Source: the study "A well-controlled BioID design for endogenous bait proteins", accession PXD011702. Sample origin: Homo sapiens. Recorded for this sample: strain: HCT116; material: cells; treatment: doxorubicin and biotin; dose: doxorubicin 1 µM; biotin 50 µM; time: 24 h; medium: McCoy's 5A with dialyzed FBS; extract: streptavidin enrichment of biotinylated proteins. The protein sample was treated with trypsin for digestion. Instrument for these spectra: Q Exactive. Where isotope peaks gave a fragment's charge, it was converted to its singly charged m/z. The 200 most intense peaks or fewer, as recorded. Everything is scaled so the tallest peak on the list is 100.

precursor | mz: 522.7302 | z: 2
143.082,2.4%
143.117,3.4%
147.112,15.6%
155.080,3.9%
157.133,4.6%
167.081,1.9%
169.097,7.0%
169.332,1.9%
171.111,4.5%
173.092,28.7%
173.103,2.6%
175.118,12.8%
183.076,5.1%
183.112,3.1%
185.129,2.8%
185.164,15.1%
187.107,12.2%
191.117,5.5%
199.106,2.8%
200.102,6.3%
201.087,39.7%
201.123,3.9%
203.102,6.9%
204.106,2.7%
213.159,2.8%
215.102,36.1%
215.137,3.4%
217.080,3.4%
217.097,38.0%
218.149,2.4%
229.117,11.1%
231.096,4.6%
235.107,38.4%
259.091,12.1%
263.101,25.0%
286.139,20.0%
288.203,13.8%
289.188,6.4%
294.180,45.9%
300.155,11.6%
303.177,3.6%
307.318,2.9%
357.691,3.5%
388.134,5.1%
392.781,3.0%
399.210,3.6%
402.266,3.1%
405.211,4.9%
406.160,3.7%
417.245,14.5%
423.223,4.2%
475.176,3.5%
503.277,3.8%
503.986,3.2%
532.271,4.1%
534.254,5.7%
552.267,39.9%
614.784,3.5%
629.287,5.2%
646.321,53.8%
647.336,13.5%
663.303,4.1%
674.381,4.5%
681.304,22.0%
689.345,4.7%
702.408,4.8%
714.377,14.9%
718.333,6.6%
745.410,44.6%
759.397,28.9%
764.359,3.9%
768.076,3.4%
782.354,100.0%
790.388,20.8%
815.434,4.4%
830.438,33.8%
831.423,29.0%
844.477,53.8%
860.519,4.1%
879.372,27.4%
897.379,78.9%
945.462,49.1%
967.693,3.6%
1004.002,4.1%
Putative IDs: {"FDTEEEFK": 0.99}
Modifications: none | Bond coverage: 7 of 7 | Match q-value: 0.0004 | From protein: Arginine--tRNA ligase, cytoplasmic (RARS1, P54136) | Residues: 280-287 | Species: Homo sapiens | Residues whose order the peaks leave open: none
Fragment ions: 147.112 (y1), 294.180 (y2), 423.223 (y3), 552.267 (y4), 681.304 (y5), 782.354 (y6), 897.379 (y7), 263.101 (b2), 405.211 (y3-H2O), 534.254 (y4-H2O), 663.303 (y5-H2O), 879.372 (y7-H2O), 475.176 (b4-H2O), 235.107 (a2), 388.134 (internal EEE), 406.160 (internal EEF)